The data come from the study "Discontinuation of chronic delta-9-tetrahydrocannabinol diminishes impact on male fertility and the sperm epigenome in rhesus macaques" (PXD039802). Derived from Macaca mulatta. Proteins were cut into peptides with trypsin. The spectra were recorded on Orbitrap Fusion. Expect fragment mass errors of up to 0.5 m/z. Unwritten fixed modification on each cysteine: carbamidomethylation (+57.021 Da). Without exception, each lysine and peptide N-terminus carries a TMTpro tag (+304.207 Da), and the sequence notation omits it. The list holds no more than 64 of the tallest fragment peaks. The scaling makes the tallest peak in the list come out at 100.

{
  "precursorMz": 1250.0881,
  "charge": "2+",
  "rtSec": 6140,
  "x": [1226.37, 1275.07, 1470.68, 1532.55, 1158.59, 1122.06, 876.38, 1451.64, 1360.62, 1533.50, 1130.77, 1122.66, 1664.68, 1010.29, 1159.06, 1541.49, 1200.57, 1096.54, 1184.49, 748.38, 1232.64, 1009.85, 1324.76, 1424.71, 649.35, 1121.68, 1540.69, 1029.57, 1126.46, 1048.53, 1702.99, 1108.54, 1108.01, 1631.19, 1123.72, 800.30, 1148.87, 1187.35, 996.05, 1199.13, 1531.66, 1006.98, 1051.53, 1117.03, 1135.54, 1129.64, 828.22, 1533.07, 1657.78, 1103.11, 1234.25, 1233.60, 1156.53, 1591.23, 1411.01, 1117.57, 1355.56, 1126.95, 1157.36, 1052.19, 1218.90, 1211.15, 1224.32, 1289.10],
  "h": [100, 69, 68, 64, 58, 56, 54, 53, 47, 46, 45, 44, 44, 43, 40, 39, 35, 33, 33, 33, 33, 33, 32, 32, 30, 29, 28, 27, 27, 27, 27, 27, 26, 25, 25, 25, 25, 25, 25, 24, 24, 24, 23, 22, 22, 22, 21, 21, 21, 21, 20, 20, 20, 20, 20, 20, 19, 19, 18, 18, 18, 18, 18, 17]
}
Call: EEAGELDFCDGHSPAVTITF [weak]
Interpreted peaks:
748.38,y7
1029.57,y10 +GHS
1451.64,y13 +FCD
1048.53,b7
1355.56,b9 +FC
1470.68,b10 +D
1664.68,b12 +GH
876.38,b13++ +S
1117.03,b18++
1126.46,y11-H2O